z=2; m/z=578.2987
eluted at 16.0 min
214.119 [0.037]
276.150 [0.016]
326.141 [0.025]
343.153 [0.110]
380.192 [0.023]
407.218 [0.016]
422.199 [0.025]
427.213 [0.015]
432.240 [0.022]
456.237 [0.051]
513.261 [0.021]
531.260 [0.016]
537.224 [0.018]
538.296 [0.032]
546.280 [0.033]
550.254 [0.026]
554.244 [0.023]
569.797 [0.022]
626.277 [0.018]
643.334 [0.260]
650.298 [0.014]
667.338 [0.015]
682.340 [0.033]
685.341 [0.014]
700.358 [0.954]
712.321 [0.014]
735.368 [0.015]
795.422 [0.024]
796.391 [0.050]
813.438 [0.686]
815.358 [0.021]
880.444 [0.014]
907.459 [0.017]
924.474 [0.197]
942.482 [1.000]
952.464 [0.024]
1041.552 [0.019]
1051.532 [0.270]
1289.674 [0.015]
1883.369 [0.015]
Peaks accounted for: y2 at 276.150, y4 at 432.240, y5 at 546.280, y6 at 643.334, y7 at 700.358, y8 at 813.438, y8(2+) at 407.218, y9 at 942.482, y10 at 1041.552, b2 at 214.119, b3 at 343.153, b4 at 456.237, b5 at 513.261, b9 at 880.444, y7-H2O at 682.340, y8-H2O at 795.422, y9-H2O at 924.474, precursor-NH3(2+) at 569.797, internal-GPNG at 326.141
Top candidate: NVELGPNGVEK
Assignment confidence: 99%
Mods: none; Molecular formula: C49H82N14O18; Calculated mass: 1154.5932 Da; Precursor mass error: -8.9 ppm; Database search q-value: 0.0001; Source protein: Malate dehydrogenase (PDIGIT_LOCUS4248, A0A9W4UA77); Organism: Periconia digitata; Observed mass: 1154.583 Da; Specificity: one end was not made by the enzyme; Order taken from the database: G8-V9, E10-K11

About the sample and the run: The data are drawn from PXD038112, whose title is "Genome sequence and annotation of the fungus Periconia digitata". Species of origin: Periconia digitata. Experimental condition: strain: Y3 (CNCM I-4278); material: mycelium. Peptides were produced with trypsin as the protease. The experiment used timsTOF Pro as its mass spectrometer.